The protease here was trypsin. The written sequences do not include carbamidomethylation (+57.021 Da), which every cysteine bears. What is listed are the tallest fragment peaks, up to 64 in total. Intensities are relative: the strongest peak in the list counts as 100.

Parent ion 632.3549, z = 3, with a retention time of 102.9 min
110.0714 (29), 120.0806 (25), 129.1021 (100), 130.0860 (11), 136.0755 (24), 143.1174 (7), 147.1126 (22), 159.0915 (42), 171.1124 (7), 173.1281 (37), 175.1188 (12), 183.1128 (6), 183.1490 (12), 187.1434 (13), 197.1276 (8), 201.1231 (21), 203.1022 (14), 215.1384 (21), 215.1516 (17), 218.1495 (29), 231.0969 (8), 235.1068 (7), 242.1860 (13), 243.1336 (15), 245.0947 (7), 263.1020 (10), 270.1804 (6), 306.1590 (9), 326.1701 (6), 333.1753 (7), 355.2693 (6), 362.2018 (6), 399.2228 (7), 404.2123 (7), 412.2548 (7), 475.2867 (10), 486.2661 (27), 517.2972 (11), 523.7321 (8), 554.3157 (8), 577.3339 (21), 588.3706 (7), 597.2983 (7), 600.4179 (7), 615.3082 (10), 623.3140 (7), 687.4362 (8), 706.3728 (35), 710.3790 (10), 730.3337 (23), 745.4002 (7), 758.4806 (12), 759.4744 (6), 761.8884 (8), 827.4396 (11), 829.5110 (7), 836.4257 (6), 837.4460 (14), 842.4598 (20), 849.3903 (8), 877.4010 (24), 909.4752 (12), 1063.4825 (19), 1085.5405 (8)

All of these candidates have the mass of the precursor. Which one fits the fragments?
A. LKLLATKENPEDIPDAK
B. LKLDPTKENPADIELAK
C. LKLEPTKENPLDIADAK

Result: C, LKLEPTKENPLDIADAK. Matched b and y ions: 6 for A, 5 for B and 12 for C.

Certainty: 99%
Peaks accounted for: 129.1021 (y(1)-H2O); 130.0860 (y(1)-NH3); 147.1126 (y(1)); 201.1231 (y(2)-NH3); 218.1495 (y(2)); 242.1860 (b(2)); 326.1701 (internal PLD); 333.1753 (y(3)); 355.2693 (b(3)); 404.2123 (y(4)); 517.2972 (y(5)); 706.3728 (y(13)(2+)); 745.4002 (y(7)); 761.8884 (y(14)-H2O(2+)); 827.4396 (y(15)(2+)); 842.4598 (y(8)); 1085.5405 (y(10))
Likely also present: FDGNAAVILNTK (2+, m/z 631.84): 263.1020 (b(2)); 362.2018 (y(3)); 475.2867 (y(4)); 588.3706 (y(5)); 687.4362 (y(6)); 829.5110 (y(8))